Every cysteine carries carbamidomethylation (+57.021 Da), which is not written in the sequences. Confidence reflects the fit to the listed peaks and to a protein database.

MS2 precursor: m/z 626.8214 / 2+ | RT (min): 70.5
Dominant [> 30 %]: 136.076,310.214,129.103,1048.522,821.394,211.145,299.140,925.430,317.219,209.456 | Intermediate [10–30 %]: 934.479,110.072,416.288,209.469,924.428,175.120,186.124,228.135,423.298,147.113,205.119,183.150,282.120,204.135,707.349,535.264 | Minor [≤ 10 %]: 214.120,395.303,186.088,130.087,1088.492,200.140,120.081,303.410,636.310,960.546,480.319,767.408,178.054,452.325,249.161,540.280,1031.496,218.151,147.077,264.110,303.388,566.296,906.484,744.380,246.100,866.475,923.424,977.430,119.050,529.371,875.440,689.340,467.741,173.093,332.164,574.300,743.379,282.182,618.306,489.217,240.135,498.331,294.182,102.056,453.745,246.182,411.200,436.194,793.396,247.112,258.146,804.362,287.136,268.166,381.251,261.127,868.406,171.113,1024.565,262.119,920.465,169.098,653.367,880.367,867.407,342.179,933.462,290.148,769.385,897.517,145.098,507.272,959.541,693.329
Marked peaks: 205.119 = y2; 282.120 = b3; 436.194 = b5; 535.264 = b6; 636.310 = b7; 707.349 = b8; 821.394 = b9; 411.200 = b9^2; 934.479 = b10; 467.741 = b10^2; 1048.522 = b11; 574.300 = b12^2; 264.110 = b3-H2O; 689.340 = b8-H2O; 804.362 = b9-NH3; 1031.496 = b11-NH3; 507.272 = a6; 793.396 = a9; 906.484 = a10; 618.306 = prec-NH3^2; 240.135 = internal GVT-H2O; 258.146 = internal GVT; 287.136 = internal TAN; 342.179 = internal NLN; 540.280 = internal PGVTAN; 110.072 = imm H
Best candidate: GSHPGVTANLNVS
Reliability: very strong
Modifications: none
Formula: C52H85N17O19
Explained intensity: 24%
Cleavages seen: 9 of 12
Protein: CG16985 protein (BcDNA:RE30174, Q9VZZ6)
Protein's organism: Drosophila melanogaster
Residues the ladder does not order: G1-H3, P4-G5

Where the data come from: The sample analysed here came from Drosophila melanogaster. Digestion: trypsin. Precursor fragmentation: HCD.